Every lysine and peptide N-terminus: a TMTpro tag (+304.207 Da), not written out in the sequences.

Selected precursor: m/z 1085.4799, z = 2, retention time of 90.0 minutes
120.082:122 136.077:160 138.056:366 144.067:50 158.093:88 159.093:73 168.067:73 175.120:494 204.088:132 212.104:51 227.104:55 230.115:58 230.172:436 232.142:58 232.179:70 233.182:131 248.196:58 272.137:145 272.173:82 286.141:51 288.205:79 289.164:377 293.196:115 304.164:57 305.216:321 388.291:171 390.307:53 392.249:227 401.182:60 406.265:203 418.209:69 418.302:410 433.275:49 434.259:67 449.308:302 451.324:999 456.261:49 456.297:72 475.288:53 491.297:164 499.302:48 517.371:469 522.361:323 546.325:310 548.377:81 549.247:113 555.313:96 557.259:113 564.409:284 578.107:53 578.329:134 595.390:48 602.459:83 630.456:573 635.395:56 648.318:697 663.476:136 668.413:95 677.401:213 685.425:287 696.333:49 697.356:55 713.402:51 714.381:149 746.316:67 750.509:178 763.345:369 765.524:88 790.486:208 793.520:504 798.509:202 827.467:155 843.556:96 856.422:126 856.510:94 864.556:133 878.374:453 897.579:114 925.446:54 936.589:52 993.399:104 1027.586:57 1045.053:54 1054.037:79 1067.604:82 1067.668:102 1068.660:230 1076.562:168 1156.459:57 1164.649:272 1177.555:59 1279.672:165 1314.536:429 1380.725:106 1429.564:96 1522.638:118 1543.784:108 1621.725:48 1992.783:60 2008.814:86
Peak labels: 175.120: y1+ +R | 289.164: y2+ +N | 418.209: y3+ +E | 549.247: y4+ +M | 648.318: y5+ +V | 763.345: y6+ +D | 878.374: y7+ +D | 993.399: y8+ +D | 1156.459: y9+ +Y | 1314.536: y11+ +SA | 1429.564: y12+ +D | 392.249: b1+ +S | 555.313: b2+ +Y | 856.422: b4+ +WD | 1177.555: b7+ +SAY | 1522.638: b10+ +DDD | 158.093: y1-NH3+ | 272.137: y2-NH3+ | 401.182: y3-NH3+ | 746.316: y6-NH3+ | 925.446: b5-H2O+ | 713.402: a3+ | 136.077: Imm-Y | 159.093: Imm-W | 305.216: tag ion
Peptide: SYWDSAYDDDVMENR
Confidence: 99%
Precursor error: +7.9 ppm
Backbone bonds with an ion: 13 of 14
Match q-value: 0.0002
From protein: Sorting nexin-17 (Snx17, Q8BVL3)
Position in protein: 204-218
Organism: Mus musculus
Precursor neutral mass: 2168.945 Da
Order taken from the database: S5-A6

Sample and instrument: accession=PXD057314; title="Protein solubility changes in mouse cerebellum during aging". Organism: Mus musculus. Sample conditions: run type: fraction series; material: cerebellum; fraction: 42. The protein sample was treated with trypsin for digestion. Spectra were recorded on Orbitrap Exploris 480 using HCD fragmentation.